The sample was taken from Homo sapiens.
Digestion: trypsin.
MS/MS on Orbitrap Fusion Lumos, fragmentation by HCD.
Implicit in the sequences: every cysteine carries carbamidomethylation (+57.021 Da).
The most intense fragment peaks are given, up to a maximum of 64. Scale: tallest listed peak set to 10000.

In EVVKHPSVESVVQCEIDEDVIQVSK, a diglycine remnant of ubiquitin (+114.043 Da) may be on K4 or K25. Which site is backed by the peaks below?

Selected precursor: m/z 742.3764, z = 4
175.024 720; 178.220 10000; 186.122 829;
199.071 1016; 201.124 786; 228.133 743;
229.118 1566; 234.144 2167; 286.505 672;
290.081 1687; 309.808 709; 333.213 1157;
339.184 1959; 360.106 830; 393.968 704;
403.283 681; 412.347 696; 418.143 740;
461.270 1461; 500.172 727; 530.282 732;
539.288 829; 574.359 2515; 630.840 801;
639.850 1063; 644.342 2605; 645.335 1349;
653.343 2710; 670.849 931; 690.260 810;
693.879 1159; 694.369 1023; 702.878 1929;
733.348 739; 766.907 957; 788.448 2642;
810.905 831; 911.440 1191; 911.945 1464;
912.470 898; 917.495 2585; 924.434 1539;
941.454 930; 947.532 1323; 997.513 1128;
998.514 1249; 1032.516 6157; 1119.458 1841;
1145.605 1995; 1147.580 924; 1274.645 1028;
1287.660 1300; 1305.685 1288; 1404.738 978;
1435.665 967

b11++ at 653.343, y7 at 788.448 and y9 at 1032.516 can be matched with the modification on K4, but not with it on K25. The site is K4: EVVK[GG]HPSVESVVQCEIDEDVIQVSK.

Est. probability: 99%
What each peak is:
  201.124 a2
  228.133 VQ internal
  229.118 b2
  234.144 y2
  290.081 CE internal
  333.213 y3
  360.106 DED internal
  461.270 y4
  574.359 y5
  644.342 b11-H2O++
  653.343 b11++
  693.879 b12-H2O++
  694.369 b12-NH3++
  702.878 b12++
  766.907 b13++
  788.448 y7
  911.440 b15++
  911.945 b15++ iso1
  917.495 y8
  1032.516 y9
  1145.605 y10
  1274.645 y11
  1287.660 b11-H2O
  1305.685 b11
  1404.738 b12